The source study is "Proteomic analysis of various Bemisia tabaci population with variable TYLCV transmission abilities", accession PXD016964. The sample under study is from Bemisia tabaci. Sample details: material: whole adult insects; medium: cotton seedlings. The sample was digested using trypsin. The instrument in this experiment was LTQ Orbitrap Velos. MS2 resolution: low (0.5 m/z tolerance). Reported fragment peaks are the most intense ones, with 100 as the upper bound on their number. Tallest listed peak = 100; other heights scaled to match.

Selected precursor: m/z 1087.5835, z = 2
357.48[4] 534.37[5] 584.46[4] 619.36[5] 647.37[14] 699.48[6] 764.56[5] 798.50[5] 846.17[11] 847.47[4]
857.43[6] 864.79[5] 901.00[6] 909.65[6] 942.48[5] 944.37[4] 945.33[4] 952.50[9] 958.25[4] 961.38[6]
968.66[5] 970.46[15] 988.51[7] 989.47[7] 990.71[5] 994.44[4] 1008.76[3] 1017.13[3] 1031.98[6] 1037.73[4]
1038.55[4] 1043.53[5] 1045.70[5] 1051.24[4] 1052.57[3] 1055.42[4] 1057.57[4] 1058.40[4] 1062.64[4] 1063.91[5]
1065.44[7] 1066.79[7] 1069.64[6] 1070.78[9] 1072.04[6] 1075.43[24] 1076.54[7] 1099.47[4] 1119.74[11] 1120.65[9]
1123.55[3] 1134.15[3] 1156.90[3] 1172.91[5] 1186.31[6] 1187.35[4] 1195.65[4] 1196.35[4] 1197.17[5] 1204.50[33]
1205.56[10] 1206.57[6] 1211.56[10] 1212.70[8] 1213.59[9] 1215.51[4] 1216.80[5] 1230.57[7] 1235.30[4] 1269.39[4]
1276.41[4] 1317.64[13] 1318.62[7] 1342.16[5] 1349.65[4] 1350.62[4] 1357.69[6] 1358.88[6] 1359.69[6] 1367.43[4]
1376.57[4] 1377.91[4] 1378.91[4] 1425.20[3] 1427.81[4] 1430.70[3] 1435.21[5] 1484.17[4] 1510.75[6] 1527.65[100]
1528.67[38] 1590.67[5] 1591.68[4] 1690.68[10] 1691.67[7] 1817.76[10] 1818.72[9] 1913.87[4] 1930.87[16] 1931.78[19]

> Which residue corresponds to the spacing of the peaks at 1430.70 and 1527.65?
Difference 96.95, in line with proline (P) (residue mass 97.05).

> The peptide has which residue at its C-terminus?
Lysine, written K.

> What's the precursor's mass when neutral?
In daltons, 2173.152, from (m/z − 1.00728) × 2.

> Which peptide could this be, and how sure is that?
ILEQYPLLENYVDNILPK - strong, 90%

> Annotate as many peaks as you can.
798.50 y(7), 961.38 y(8), 1075.43 y(9), 1204.50 y(10), 1317.64 y(11), 1430.70 y(12), 1527.65 y(13), 1690.68 y(14), 846.17 y(14)^2, 647.37 b(5), 857.43 b(7), 970.46 b(8), 1099.47 b(9), 1213.59 b(10), 1376.57 b(11), 1590.67 b(13), 1817.76 b(15), 1930.87 b(16), 944.37 y(8)-17, 1057.57 y(9)-18, 1510.75 y(13)-17, 952.50 b(8)-18, 1359.69 b(11)-17, 1913.87 b(16)-17, 942.48 a(8), 1076.54 y(9)+i, 1205.56 y(10)+i, 1318.62 y(11)+i, 1528.67 y(13)+i, 1591.68 b(13)+i, 1691.67 y(14)+i, 1931.78 b(16)+i

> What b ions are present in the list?
b5, b7, b8, b9, b10, b11, b13, b15 and b16.